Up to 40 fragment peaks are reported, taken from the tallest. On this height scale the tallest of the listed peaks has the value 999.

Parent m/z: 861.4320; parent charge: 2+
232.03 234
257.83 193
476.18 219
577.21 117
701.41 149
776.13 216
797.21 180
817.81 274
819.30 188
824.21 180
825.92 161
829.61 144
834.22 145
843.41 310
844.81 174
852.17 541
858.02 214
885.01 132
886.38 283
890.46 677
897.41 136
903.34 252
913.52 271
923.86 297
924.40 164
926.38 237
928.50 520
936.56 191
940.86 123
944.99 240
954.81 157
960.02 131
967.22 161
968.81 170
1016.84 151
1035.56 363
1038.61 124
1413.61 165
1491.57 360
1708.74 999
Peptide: NSDIIAAFAIETLMGR
Confidence in the match: very likely
Modifications: none; Precursor error: -18.8 ppm; Backbone bonds with an ion: 5 of 15; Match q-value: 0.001; Taxon: Desulfobacula toluolica; Neutral mass: 1720.849 Da; Order not shown by the fragments: N1-F8, I10-E11, L13-M14, G15-R16
Peak identities: {"y2+": 232.03, "y4+": 476.18, "y5+": 577.21, "y7+": 819.30, "p-H2O++": 852.17, "b9-NH3+": 886.38, "y8+": 890.46, "b9+": 903.34}

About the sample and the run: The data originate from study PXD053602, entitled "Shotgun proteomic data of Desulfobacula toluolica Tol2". The sample derives from Desulfobacula toluolica Tol2. The study compares proteomes of the sulfate-reducing bacterium Desulfobacula toluolica Tol2 grown on different organic substrates, as part of a comparative proteogenomic analysis of six Desulfobacteraceae members. Soluble proteins were analysed by gel-free shotgun proteomics for each substrate condition. The sample: strain: Tol2; material: cells. Peptides were produced with trypsin as the protease. Analysis was carried out on Bruker Daltonics amaZon series. Fragment m/z values are accurate only to about 0.5.